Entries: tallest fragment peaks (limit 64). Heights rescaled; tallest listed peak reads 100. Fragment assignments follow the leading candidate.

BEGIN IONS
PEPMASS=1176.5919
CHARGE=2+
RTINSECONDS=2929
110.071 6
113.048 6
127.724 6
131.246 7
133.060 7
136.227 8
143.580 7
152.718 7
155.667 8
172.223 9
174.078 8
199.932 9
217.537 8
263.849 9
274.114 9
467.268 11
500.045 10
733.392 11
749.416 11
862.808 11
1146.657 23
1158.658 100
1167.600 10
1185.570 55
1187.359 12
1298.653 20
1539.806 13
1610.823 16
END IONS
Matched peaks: 1185.570 y(10)+; 1298.653 y(11)+; 1539.806 y(13)+; 1610.823 y(14)+; 1167.600 b(11)+; 110.071 H immonium
Proposed peptide: EAFGSIHALQIPSYFGNPTFR
Confidence: 60%
Other contenders: n/a
Precursor neutral mass: 2351.169 Da

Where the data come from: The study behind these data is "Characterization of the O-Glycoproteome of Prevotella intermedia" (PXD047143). The biological source of the sample is Prevotella intermedia ATCC 25611 = DSM 20706. Recorded for this sample: strain: ATCC 25611. The digestion used trypsin. Instrument for these spectra: Orbitrap Fusion Lumos.